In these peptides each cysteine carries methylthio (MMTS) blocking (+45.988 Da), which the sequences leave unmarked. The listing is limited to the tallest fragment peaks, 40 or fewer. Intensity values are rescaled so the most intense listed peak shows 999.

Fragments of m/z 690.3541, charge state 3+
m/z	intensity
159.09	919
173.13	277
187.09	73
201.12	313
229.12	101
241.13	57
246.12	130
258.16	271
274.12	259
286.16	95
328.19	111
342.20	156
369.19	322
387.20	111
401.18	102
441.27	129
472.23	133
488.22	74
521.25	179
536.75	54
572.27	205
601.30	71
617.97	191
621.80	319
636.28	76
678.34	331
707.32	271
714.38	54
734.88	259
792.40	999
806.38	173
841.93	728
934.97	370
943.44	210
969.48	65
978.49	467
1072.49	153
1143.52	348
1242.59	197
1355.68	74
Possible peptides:
1) ISWVDLLVAEHVADMTNR (confidence 99%)
Modified residues: none
Elemental formula: C91H145N25O28S
Theoretical neutral mass: 2068.0412 Da
Explained intensity: 97%
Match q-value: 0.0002
Measured neutral mass: 2068.040 Da
Ion assignments: 159.09 immonium W; 173.13 a(2); 201.12 b(2); 229.12 int. DL; 246.12 int. SW-28; 258.16 int. WV-28; 274.12 int. SW; 286.16 int. WV; 328.19 int. VDL; 342.20 int. DLL; 369.19 b(3)-18; 387.20 b(3); 401.18 int. WVD; 441.27 int. VDLL; 472.23 y(8)(2+); 488.22 int. SWVD; 521.25 y(4); 536.75 y(9)(2+); 572.27 y(10)(2+); 601.30 b(5); 621.80 y(11)(2+); 636.28 y(5); 678.34 y(12)(2+); 707.32 y(6); 714.38 b(6); 734.88 y(13)(2+); 792.40 y(14)(2+); 806.38 y(7); 841.93 y(15)(2+); 934.97 y(16)(2+); 943.44 y(8); 969.48 y(17)-18(2+); 978.49 y(17)(2+); 1072.49 y(9); 1143.52 y(10); 1242.59 y(11); 1355.68 y(12)

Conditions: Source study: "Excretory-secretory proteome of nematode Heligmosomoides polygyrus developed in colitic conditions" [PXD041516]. Taxon: Heligmosomoides polygyrus bakeri. The study compares the excretory-secretory proteins of Heligmosomoides polygyrus bakeri fourth-stage larvae, males and females, that developed in mice with dextran sulphate sodium-induced colitis or in untreated control mice. Larvae were collected six days after infection, cultured by sex, and their secreted proteins identified by LC-MS/MS. Experimental condition: material: excretory-secretory products; time: L4 stage (6 days post infection). The proteins were cleaved with trypsin. Spectrometer: LTQ Orbitrap Elite.